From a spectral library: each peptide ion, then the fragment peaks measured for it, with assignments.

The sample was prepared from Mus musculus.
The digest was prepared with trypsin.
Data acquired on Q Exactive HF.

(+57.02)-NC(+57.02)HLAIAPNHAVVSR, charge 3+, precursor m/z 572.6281
(120.08,23)
(127.05,122)
(129.10,287)
(130.09,16)
(133.04,28) (immonium C(cam))
(136.08,27)
(143.12,34)
(144.08,66) (a1)
(148.12,15)
(153.73,15)
(157.13,120) (int LA-CO)
(158.09,30) (y1-NH3)
(172.07,35) (b1)
(175.12,151) (y1)
(185.13,119) (int LA)
(185.16,20)
(188.58,17)
(189.10,158)
(195.25,17)
(200.14,113)
(205.10,24)
(208.56,16)
(209.10,68) (int HA)
(212.10,82) (int PN)
(213.16,17)
(217.16,85)
(223.16,131) (int HL-CO)
(228.13,34)
(235.08,20) (b3²⁺)
(245.13,84) (y2-NH3)
(250.12,43)
(251.15,118) (int HL)
(258.05,17)
(262.15,21) (y2)
(270.18,19) (int AVV)
(298.10,41) (int C(+57.02)H)
(298.21,40) (int LAI)
(304.11,28) (a2)
(304.18,74)
(322.19,31) (int HLA)
(332.10,69) (b2)
(332.14,34)
(344.19,26) (y3-NH3)
(349.16,23) (int PNH)
(361.13,155)
(361.22,137) (y3)
(366.19,12)
(374.69,37)
(383.20,31) (y7-NH3²⁺)
(391.72,22) (y7²⁺)
(395.11,24)
(396.71,38)
(411.18,23) (int C(+57.02)HL)
(420.20,68) (int APNH)
(424.14,29)
(431.24,20) (y8-H2O²⁺)
(432.23,19)
(452.14,112) (b3-NH3)
(460.29,488) (y4)
(469.16,88) (b3)
(497.28,256)
(531.33,694) (y5)
(542.25,23)
(582.24,200) (b4)
(636.25,95) (b5-NH3)
(653.28,405) (b5)
(668.38,599) (y6)
(730.37,44)
(738.38,31) (a6)
(749.34,34) (b6-NH3)
(764.87,25)
(766.37,195) (b6)
(782.43,108) (y7)
(783.42,36)
(837.40,108) (b7)
(862.45,320) (y8-NH3)
(879.48,999) (y8)
(933.48,138) (y9-NH3)
(950.51,368) (y9)
(1063.60,47) (y10)
(1134.63,133) (y11)
(1135.62,40)
(1248.71,42)
How sure: good